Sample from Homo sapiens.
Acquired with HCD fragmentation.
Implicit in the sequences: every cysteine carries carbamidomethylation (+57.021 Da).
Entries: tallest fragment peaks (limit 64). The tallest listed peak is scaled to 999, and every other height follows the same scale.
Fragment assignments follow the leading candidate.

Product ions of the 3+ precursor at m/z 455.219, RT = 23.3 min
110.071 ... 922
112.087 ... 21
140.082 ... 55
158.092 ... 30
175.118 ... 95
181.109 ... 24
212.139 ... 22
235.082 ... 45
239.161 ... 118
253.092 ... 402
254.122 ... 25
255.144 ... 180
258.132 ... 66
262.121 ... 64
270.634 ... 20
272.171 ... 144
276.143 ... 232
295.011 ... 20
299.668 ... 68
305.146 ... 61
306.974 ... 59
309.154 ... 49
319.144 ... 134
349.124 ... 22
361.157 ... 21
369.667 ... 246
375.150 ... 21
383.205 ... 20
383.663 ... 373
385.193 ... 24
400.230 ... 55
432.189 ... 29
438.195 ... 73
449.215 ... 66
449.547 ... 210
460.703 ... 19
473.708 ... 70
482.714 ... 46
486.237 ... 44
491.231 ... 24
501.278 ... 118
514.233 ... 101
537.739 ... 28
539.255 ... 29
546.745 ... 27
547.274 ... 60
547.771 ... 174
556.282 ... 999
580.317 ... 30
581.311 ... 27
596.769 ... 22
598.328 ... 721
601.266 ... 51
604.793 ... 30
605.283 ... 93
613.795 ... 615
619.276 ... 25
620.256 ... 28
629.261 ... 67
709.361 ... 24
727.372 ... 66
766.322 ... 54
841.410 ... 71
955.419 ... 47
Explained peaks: 175.118 y1 +R | 272.171 y2 +P | 400.230 y3 +Q | 501.278 y4 +T | 598.328 y5 +P | 299.668 y5++ | 727.372 y6 +E | 841.410 y7 +N | 556.282 y9++ +NR | 613.795 y10++ +D | 253.092 b2 +HD | 262.121 b4++ +NR | 319.144 b5++ +N | 766.322 b6 +E | 383.663 b6++ | 432.189 b7++ +P | 482.714 b8++ +T | 546.745 b9++ +Q | 158.092 y1-NH3 | 255.144 y2-NH3 | 383.205 y3-NH3 | 580.317 y5-H2O | 709.361 y6-H2O | 547.274 y9-H2O++ | 547.771 y9-NH3++ | 604.793 y10-H2O++ | 605.283 y10-NH3++ | 235.082 b2-H2O | 349.124 b3-H2O | 620.256 b5-NH3 | 375.150 b6-NH3++ | 473.708 b8-H2O++ | 537.739 b9-H2O++ | 449.215 precursor-H2O+++ | 449.547 precursor-NH3+++ | 385.193 internal-NRN | 514.233 internal-NRNE | 110.071 imm(H) | 112.087 imm(R-NH3)
Plausible peptides:
#1 HDNRNEPTQPR | 99%
Mods: none | Theoretical neutral mass: 1362.6389 Da | Share of listed intensity explained: 81% | Protein match: PDZ and LIM domain protein 3 (PDLIM3, Q53GG5) | Position in protein: 238-248